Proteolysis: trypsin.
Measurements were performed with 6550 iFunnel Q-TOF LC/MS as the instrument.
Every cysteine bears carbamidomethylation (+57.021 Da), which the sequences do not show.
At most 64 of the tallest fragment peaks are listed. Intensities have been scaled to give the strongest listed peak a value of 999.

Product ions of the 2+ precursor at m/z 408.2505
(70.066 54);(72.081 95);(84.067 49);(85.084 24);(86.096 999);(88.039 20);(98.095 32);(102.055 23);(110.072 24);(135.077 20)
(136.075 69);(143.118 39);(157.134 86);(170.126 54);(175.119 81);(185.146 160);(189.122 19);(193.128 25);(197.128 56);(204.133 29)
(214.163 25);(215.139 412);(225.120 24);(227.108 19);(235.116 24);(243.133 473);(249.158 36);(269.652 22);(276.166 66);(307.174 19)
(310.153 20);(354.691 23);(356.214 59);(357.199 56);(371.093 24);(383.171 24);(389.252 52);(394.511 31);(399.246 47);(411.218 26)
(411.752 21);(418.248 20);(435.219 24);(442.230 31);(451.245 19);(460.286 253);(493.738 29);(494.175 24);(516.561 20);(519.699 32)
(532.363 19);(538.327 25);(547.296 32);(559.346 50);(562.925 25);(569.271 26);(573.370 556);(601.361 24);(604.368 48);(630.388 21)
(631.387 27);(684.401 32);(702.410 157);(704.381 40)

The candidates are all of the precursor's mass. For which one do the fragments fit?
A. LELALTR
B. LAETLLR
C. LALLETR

A, namely LELALTR. Matched fragment ions of the b and y series: 8 for A, 3 for B and 4 for C.

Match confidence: almost certain
Assignments: {"175.119": "y1", "276.166": "y2", "389.252": "y3", "460.286": "y4", "573.370": "y5", "702.410": "y6", "243.133": "b2", "356.214": "b3", "684.401": "y6-H2O", "225.120": "b2-H2O", "215.139": "a2", "399.246": "parent-H2O++", "86.096": "Imm-L/I", "102.055": "Imm-E"}